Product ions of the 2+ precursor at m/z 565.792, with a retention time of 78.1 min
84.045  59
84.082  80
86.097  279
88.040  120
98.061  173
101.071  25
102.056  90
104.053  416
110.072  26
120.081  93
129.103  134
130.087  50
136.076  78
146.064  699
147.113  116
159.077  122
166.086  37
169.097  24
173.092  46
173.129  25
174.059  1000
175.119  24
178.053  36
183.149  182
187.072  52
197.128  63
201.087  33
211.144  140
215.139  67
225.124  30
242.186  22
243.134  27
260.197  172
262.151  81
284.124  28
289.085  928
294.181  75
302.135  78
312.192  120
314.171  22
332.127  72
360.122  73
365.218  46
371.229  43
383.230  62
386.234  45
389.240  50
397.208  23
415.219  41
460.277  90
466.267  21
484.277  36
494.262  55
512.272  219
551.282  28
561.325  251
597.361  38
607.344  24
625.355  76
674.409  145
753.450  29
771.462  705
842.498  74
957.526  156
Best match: [Acetyl]-MDAPLTAELK
Probability correct: 99%
Lower-ranked matches: none
Mods: acetylation on the N-terminus; Theoretical neutral mass: 1129.5689 Da; Explained intensity: 90%; Measured neutral mass: 1129.569 Da; Stretches of unproven order: none
Peak annotations:
* 174.059 = b1
* 289.085 = b2
* 771.462 = y7
* 146.064 = a1
* 104.053 = Imm-M
* 86.097 = Imm-L/I
* 561.325 = y5
* 512.272 = int PLTAE
* 183.149 = int PL-CO
* 260.197 = y2
* 957.526 = y9
* 674.409 = y6
* 211.144 = int PL
* 129.103 = y1-H2O
* 159.077 = int DA-CO
* 312.192 = int PLT
* 88.040 = Imm-D
* 147.113 = y1
* 460.277 = y4
* 102.056 = Imm-E
* 84.082 = Imm-K-NH3
* 302.135 = int TAE
* 625.355 = int PLTAEL
* 294.181 = int PLT-H2O
* 842.498 = y8
* 360.122 = b3
* 332.127 = a3
* 215.139 = int LT
* 197.128 = int LT-H2O
* 383.230 = int APLT
* 84.045 = Imm-E-H2O
* 187.072 = int DA
* 130.087 = y1-NH3
* 389.240 = y3
* 173.092 = int TA
* 386.234 = y7^2
* 371.229 = y3-H2O
* 415.219 = int LTAE
* 201.087 = int AE
* 225.124 = int EL-H2O
* 753.450 = y7-H2O
* 284.124 = int DAP
* 243.134 = int EL
* 169.097 = int AP
* 397.208 = int DAPL
* 314.171 = int AEL
* 242.186 = y2-H2O

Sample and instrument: Enzyme: trypsin. The experiment used Q Exactive as its mass spectrometer.